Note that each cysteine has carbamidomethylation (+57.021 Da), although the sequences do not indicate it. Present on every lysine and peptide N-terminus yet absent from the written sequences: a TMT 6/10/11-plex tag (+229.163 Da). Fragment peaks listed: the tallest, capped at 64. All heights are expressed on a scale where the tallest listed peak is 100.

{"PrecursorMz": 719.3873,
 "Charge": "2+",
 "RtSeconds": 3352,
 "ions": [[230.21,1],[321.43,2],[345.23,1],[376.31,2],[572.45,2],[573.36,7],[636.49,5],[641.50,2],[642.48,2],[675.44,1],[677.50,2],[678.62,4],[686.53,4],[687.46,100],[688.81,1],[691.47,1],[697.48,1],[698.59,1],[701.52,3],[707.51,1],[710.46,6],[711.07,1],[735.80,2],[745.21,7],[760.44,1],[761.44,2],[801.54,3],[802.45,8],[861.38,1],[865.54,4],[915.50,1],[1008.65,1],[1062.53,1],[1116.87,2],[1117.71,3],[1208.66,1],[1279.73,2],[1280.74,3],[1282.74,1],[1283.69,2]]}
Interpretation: DLDNDLM[Oxidation]K [0.99]
Modifications: oxidation on M7; Molecular formula: C55[13C]8H106N12[15N]2O21S; Mass error: +1.0 ppm; Explained intensity: 68%; Bond coverage: 5 of 7; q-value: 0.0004; Organism: Homo sapiens
Interpreted peaks: y1 (376.31), y3 (636.49), y5 (865.54), b3 (573.36), b4 (687.46), b5 (802.45), b6 (915.50), b7 (1062.53), prec-H2O++ (710.46)

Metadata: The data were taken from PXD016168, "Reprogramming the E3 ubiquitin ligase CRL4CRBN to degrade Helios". The sample was obtained from Homo sapiens. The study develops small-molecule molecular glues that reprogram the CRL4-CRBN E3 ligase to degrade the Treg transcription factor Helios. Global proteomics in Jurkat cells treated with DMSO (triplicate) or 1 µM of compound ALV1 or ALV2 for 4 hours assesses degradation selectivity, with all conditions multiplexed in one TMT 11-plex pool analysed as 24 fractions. Conditions of this sample: run type: fraction series; strain: Jurkat; material: cells; health: T-cell acute lymphoblastic leukemia cell line; time: 4 hours; tmt channels: vehicle (DMSO) x3, ALV1 1 µM, ALV2 1 µM; fraction: 24. Digestion was done with trypsin. The fragmentation method was CID, and the measurements were made on Orbitrap Fusion Lumos. Fragment m/z values are accurate only to about 0.5.